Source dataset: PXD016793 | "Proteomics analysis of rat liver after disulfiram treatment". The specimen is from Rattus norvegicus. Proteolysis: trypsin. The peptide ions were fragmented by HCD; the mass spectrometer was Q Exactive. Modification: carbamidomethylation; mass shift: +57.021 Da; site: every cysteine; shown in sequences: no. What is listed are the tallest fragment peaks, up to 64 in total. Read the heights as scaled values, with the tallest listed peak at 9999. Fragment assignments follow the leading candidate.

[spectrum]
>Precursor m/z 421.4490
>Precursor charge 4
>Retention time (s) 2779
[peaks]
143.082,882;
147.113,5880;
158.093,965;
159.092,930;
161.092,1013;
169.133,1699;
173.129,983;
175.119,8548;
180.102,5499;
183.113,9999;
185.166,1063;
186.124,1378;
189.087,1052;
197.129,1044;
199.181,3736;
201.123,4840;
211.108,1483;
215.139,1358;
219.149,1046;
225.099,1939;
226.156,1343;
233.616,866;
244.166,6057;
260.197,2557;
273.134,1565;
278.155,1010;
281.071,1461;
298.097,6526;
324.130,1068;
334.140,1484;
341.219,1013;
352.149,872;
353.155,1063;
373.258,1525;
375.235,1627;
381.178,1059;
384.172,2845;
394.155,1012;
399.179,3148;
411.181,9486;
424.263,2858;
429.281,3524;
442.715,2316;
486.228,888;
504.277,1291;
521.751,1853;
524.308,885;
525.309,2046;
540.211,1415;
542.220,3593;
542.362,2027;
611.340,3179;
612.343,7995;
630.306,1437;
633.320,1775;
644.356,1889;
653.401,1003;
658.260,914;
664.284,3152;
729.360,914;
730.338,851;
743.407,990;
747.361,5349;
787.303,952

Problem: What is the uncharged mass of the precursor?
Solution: With 1.00728 as the proton mass, (m/z − 1.00728) × 4 = 1681.767 Da.

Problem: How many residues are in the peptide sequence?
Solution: 14 residues long.

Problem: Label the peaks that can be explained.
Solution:
175.12,y1 +R
375.24,y3 +SI
504.28,y4 +E
633.32,y5 +E
747.36,y6 +N
442.72,y7++ +H
486.23,y8++ +S
521.75,y9++ +A
298.10,b2 +CH
411.18,b3 +L
542.22,b4 +M
158.09,y1-NH3
730.34,y6-NH3

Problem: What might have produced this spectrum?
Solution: CHLMVASHNEESIR
Match confidence: firm, 99%